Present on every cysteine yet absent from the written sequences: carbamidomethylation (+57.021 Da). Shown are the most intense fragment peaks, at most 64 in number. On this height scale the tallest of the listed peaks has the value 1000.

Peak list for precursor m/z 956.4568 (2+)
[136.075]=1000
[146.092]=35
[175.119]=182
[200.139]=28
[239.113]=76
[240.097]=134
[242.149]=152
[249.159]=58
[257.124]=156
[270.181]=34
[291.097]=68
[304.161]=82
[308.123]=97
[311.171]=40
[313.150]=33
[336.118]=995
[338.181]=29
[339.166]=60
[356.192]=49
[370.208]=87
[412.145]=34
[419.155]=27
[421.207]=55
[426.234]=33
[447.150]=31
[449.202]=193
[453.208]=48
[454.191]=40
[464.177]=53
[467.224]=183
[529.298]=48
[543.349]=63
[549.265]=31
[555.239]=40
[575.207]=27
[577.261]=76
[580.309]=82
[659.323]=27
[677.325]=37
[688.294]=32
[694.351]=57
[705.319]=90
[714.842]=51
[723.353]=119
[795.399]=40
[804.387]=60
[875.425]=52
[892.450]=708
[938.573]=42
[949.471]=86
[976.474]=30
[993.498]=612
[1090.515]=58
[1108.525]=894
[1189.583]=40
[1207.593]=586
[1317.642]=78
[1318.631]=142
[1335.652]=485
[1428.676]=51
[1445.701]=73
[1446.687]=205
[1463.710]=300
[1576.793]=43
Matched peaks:
ion	m/z
Y immonium	136.08
y1	175.12
int(IQ)	242.15
int(QQ)	257.12
y2	304.16
a3	308.12
int(PTN)	313.15
b3	336.12
int(QQV)	356.19
int(IQQ)	370.21
a4	421.21
int(PTNL)	426.23
b4	449.20
y3	467.22
a5	549.27
b5	577.26
y4	580.31
y11-18^2+	659.32
y5-17	677.33
b6-17	688.29
y5	694.35
b6	705.32
y12-18^2+	723.35
y6	795.40
b7	804.39
y7-17	875.43
y7	892.45
y8-17	976.47
y8	993.50
y9-18	1090.52
y9	1108.53
y10-18	1189.58
y10	1207.59
y11-18	1317.64
y11-17	1318.63
y11	1335.65
y12-17	1446.69
y12	1463.71
y13	1576.79
Best candidate: DGYIQQVDTPTNLYER
Estimated probability: 99%
Other contenders: none
Calculated mass: 1910.9010 Da
Share of listed intensity explained: 86%
Cleavages seen: 13 of 15
Source protein: ABC transporter related protein (Cthe_1862, A3DGK4)
Position in protein: 210-225
Taxon: Acetivibrio thermocellus
Stretches of unproven order: D1-Y3

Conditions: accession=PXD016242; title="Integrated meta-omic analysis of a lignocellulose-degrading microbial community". Sample details: organism: SEM1b microbial consortium (Ruminiclostridium thermocellum, Coprothermobacter proteolyticus, Methanothermobacter thermautotrophicus and others); material: cells from culture; medium: spruce cellulose medium; time: 18 h. Protease for the digest: trypsin. Acquired on Q Exactive with HCD.